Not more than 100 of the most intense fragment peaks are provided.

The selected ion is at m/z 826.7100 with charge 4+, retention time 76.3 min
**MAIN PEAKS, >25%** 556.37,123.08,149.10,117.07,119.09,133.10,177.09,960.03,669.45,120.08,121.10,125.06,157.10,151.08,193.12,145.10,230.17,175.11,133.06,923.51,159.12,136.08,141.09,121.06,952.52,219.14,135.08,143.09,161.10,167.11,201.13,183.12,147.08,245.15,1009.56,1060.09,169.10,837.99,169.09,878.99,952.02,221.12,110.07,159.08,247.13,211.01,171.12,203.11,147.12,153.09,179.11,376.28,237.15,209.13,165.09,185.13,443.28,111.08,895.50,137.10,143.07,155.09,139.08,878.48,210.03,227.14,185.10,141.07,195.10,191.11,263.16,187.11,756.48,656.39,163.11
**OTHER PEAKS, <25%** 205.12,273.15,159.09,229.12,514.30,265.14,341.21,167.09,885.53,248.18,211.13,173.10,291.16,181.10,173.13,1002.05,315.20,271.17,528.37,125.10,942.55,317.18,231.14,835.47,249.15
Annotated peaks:
ion	m/z
y(3)-NH3^2	185.10
cleaved tag	230.17
b(3)	443.28
a(4)	528.37
b(4)	556.37
b(5)	669.45
b(6)	756.48
y(15)^2	837.99
b(7)	885.53
y(16)^2	895.50
y(8)	923.51
b(8)	942.55
y(17)^2	960.03
y(18)^2	1009.56
y(19)^2	1060.09
Interpretation: (+229.16)-GVGIISEGNETVEDIAARLNIPVNQVNPR (0.90)
Intensity explained: 16%
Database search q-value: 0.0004
Protein: Sodium/potassium-transporting ATPase subunit alpha-1 (Atp1a1, Q8VDN2)
Location: 630-658

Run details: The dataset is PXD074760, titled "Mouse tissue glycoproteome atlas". Source species: Mus musculus. Digestion: trypsin. The fragmentation method was HCD, and the measurements were made on Orbitrap Exploris 240.